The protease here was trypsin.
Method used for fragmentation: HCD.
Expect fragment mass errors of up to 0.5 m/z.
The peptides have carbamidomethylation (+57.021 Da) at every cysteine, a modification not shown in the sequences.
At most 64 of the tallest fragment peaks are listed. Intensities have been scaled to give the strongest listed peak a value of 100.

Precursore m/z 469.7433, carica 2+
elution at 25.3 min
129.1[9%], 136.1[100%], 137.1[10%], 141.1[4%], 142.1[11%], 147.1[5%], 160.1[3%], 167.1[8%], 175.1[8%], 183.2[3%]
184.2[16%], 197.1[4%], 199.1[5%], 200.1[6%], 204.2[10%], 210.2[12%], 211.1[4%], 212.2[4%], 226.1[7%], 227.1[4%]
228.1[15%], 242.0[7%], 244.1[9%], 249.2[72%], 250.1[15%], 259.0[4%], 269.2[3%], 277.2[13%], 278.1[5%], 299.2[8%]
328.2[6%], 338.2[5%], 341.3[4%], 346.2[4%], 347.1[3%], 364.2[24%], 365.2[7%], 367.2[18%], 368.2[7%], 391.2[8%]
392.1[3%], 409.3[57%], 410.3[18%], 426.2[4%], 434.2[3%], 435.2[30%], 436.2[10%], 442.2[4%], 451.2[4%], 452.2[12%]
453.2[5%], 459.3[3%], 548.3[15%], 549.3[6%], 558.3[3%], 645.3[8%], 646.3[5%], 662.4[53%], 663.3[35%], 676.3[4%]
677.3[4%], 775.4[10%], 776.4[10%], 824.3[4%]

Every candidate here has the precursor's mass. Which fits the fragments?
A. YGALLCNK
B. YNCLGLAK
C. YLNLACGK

Chosen: C (YLNLACGK). Counting the matched b and y ions gives 2 for A, 3 for B and 9 for C.

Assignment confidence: 99%
Fragment assignments:
* 249.2 = a2
* 662.4 = y6
* 435.2 = y4
* 364.2 = y3
* 548.3 = y5
* 277.2 = b2
* 204.2 = y2
* 436.2 = y4 isotope
* 775.4 = y7
* 129.1 = y1-H2O
* 391.2 = b3
* 365.2 = y3 isotope
* 549.3 = y5 isotope
* 147.1 = y1
* 346.2 = y3-H2O
* 558.3 = b5-NH3